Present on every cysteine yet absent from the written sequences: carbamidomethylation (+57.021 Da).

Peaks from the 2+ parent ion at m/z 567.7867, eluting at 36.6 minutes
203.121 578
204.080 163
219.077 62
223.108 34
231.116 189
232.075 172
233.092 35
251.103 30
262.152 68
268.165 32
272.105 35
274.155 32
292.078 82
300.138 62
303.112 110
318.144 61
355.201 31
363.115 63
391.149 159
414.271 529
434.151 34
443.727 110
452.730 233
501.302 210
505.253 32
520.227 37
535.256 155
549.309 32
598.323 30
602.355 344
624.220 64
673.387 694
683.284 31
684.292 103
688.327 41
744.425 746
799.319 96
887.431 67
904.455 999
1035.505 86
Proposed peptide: VMCAATSPAVK
Confidence: 99%
Calculated mass: 1133.5573 Da
Taxon: Homo sapiens
Order not fixed by the main ion series: P8-K11
Labelled peaks:
203.121 578 a2
204.080 163 internal CA-CO
219.077 62 unassigned
223.108 34 unassigned
231.116 189 b2
232.075 172 internal CA
233.092 35 unassigned
251.103 30 unassigned
262.152 68 unassigned
268.165 32 internal PAV
272.105 35 unassigned
274.155 32 unassigned
292.078 82 internal MC
300.138 62 unassigned
303.112 110 internal CAA
318.144 61 unassigned
355.201 31 unassigned
363.115 63 internal MCA
391.149 159 b3
414.271 529 y4
434.151 34 internal MCAA
443.727 110 y9-H2O++
452.730 233 y9++
501.302 210 y5
505.253 32 unassigned
520.227 37 unassigned
535.256 155 unassigned
549.309 32 unassigned
598.323 30 unassigned
602.355 344 y6
624.220 64 unassigned
673.387 694 y7
683.284 31 unassigned
684.292 103 unassigned
688.327 41 unassigned
744.425 746 y8
799.319 96 unassigned
887.431 67 y9-NH3
904.455 999 y9
1035.505 86 y10

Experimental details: Sample: Homo sapiens. The method of fragmentation was HCD.